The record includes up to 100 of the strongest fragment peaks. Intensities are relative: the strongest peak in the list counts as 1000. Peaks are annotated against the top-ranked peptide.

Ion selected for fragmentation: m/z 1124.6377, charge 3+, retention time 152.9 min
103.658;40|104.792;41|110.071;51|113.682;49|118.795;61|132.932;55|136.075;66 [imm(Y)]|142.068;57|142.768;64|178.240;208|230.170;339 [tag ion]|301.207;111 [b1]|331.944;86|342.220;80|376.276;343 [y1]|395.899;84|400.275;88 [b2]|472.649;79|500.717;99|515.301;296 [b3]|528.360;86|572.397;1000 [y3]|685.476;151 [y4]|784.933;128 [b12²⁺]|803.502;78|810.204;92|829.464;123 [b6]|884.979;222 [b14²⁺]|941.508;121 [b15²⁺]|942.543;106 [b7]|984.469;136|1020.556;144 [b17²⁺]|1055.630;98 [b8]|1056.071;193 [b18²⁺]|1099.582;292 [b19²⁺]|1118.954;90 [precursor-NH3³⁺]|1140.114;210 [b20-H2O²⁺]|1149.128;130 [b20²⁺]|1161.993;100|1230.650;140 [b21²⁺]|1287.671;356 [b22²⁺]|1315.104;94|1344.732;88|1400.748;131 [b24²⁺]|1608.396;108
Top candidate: [TMT6plex]-AVDQSVLLMRPEAELSAASVYNLLPVK[TMT6plex] (confidence 0.99)
PTMs: a TMT 6/10/11-plex tag on the N-terminus and a TMT 6/10/11-plex tag on K27; Molecular formula: C146[13C]8H257N35[15N]2O44S; Precursor error: -0.8 ppm; Matched intensity: 73%; Source protein: Alpha-2-macroglobulin (A2M, A0ABI7YCN6); Organism: Felis catus

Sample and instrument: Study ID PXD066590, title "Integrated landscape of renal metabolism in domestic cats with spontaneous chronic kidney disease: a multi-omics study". organism=Felis catus. Experimental condition: material: kidney medulla. Enzymatic digestion was performed using trypsin. Measurements were performed with Orbitrap Fusion Lumos as the instrument.